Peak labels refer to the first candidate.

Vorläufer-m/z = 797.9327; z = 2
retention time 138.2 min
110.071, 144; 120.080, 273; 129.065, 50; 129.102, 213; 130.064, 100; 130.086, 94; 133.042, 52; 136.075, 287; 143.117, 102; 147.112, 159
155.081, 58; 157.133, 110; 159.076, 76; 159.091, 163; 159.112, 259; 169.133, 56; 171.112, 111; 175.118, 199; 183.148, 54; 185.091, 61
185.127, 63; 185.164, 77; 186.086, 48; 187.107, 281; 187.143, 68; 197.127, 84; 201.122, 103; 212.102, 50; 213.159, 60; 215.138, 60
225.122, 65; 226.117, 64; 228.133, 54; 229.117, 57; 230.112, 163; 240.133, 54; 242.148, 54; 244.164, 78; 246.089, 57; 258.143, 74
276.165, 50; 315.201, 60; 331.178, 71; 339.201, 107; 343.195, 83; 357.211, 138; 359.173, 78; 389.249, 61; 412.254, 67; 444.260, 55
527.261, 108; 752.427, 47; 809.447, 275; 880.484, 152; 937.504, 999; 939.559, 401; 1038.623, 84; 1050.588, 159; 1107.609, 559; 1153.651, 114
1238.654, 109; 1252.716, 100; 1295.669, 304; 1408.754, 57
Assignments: y1+ +R = 175.12; y2+ +T = 276.17; y3+ +L = 389.25; y6+ +SYI = 752.43; y7+ +G = 809.45; y8+ +A = 880.48; y9+ +G = 937.50; y10+ +I = 1050.59; y11+ +G = 1107.61; y12+ +M = 1238.65; y13+ +G = 1295.67; y14+ +I = 1408.75; b2+ +SV = 187.11; b4+ +IG = 357.21; b4-H2O+ = 339.20; b6-H2O+ = 527.26; a2+ = 159.11; internal GA = 129.07; internal IG-CO = 143.12; internal IG = 171.11; internal VI-CO = 185.16; internal GAG = 186.09; internal LT-CO = 187.14; internal LT-H2O = 197.13; internal VI = 213.16; internal LT = 215.14; internal GIG = 228.13; internal IGA = 242.15; internal GMG = 246.09; internal IGMG = 359.17; imm. Y = 136.08
Peptide: SVIGMGIGAGSYILTR
Conf.: near certain
Competing matches: -
Elemental formula: C70H119N19O21S; Error: -2.5 ppm; Intensity explained: 60%; Taxon: Sparus aurata; Precursor neutral mass: 1593.851 Da; Residues the ladder does not order: S1-V2, S11-I13

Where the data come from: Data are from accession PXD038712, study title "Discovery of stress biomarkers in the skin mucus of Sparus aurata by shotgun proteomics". The sample was taken from Sparus aurata. Sample details: material: skin mucus; treatment: hypoxia. Digestion protease: trypsin. The instrument was Q Exactive.